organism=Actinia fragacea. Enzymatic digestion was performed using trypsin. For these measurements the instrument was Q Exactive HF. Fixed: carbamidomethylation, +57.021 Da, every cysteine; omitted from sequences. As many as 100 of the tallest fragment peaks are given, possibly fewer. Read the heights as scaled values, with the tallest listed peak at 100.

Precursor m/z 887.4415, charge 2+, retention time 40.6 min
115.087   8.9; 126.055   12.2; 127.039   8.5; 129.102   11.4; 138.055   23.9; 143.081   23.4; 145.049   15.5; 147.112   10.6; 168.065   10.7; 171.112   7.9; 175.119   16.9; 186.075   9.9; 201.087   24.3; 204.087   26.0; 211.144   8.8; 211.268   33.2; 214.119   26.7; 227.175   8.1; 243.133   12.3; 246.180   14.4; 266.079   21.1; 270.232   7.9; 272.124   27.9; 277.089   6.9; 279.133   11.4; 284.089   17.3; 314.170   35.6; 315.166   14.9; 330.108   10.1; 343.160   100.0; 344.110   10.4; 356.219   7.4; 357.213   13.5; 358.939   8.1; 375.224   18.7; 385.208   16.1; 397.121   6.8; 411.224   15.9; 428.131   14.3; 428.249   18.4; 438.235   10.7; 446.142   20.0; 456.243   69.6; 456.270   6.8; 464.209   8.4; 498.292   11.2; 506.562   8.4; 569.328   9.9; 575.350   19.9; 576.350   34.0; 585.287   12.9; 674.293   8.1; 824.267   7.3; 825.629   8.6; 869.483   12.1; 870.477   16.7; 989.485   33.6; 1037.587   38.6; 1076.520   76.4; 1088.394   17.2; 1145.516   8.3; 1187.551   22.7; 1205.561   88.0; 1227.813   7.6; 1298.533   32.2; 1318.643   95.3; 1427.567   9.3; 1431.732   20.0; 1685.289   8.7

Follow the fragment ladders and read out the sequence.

The precursor at m/z 887.4415, charge 2+, has a neutral mass of 1772.868 Da.

Beginning at water plus a proton (19.018), read the y ions from the C-terminus:
y1 147.112: +128.094 = K
y2 246.180: +99.068 = V
y3 375.224: +129.044 = E
y(n) 989.485: +614.261 = a gap, not read here
y(n) 1076.520: +87.035 = S
y(n) 1205.561: +129.041 = E
y(n) 1318.643: +113.082 = L/I
y(n) 1431.732: +113.089 = L/I
Step from the final y ion to the whole peptide (MH+): 342.14 = a gap, not read here

b series, N-terminal residue first, counted from a proton (1.007):
b2 143.081: +142.074 = a mass that would fit A + A
b3 214.119: +71.038 = A
b4 343.160: +129.041 = E
b5 456.243: +113.083 = L/I
b6 569.328: +113.085 = L/I

These steps get as far as [142.074]AELLES[614.261]EVK, leaving the gaps open. L stands for leucine or isoleucine, which have the same mass.

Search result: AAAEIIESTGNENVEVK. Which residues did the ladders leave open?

The gap of 142.074 is AA, calculated 142.074.
The gap of 614.261 is TGNENV, calculated 614.266.
Total: 1772.879 Da calculated, 1772.868 Da from the precursor.

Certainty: 90%
Ion assignments: b4 at 343.160, y12 at 1318.643, y11 at 1205.561, y10 at 1076.520, b5 at 456.243, int. AEI at 314.170, y9 at 989.485, int. AAE at 272.124, b3 at 214.119, int. AE at 201.087, b2 at 143.081, y11-H2O at 1187.551, y13 at 1431.732, y3 at 375.224, a5 at 428.249, int. AAEI at 385.208, a4 at 315.166, y2 at 246.180, y3-H2O at 357.213, int. EI at 243.133, y1-H2O at 129.102, b5-H2O at 438.235, y1 at 147.112, b6 at 569.328, a2 at 115.087, int. II at 227.175, int. EII at 356.219